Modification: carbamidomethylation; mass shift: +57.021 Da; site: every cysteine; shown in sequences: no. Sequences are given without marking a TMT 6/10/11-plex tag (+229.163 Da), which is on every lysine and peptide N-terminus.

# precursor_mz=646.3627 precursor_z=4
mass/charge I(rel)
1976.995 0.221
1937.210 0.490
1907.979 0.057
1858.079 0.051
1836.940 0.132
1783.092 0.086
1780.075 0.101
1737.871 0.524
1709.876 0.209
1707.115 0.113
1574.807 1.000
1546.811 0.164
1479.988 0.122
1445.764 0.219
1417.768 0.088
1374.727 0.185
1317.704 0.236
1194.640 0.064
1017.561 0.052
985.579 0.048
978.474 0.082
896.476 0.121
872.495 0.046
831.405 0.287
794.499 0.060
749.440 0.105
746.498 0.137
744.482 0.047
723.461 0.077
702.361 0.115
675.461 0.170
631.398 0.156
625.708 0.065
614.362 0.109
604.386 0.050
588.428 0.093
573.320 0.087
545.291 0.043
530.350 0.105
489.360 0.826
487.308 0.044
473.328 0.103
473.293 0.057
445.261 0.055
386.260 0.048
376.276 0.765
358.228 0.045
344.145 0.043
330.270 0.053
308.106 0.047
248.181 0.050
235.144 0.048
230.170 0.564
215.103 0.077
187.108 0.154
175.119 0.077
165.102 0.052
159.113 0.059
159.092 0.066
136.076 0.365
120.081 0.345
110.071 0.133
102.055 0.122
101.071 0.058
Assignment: GASQEEEKGAEYVASVLK
Probability: 99%
Other candidates: -
PTMs: only the fixed ones
Monoisotopic mass: 2581.4208 Da
Mass error: +0.4 ppm
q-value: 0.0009
Source protein: Scinderin (SCIN, Q9Y6U3)
Neutral mass: 2581.422 Da
Residues the ladder does not order: G1-A2, E7-K8
Interpreted peaks:
m/z 376.276: y1+
m/z 489.360: y2+
m/z 588.428: y3+
m/z 675.461: y4+
m/z 746.498: y5+
m/z 358.228: b2+
m/z 445.261: b3+
m/z 573.320: b4+
m/z 702.361: b5+
m/z 831.405: b6+
m/z 1317.704: b8+
m/z 1374.727: b9+
m/z 1445.764: b10+
m/z 1574.807: b11+
m/z 1737.871: b12+
m/z 1836.940: b13+
m/z 1907.979: b14+
m/z 1976.995: b15-H2O+
m/z 1417.768: a10+
m/z 1546.811: a11+
m/z 1709.876: a12+
m/z 159.113: int SV-CO
m/z 187.108: int SV
m/z 487.308: int EK
m/z 101.071: imm(Q)
m/z 102.055: imm(E)
m/z 136.076: imm(Y)
m/z 230.170: intact tag

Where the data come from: Biological source: Homo sapiens. Proteolytic enzyme: trypsin. Which instrument? Q Exactive HF-X. Where isotope peaks gave a fragment's charge, it was converted to its singly charged m/z.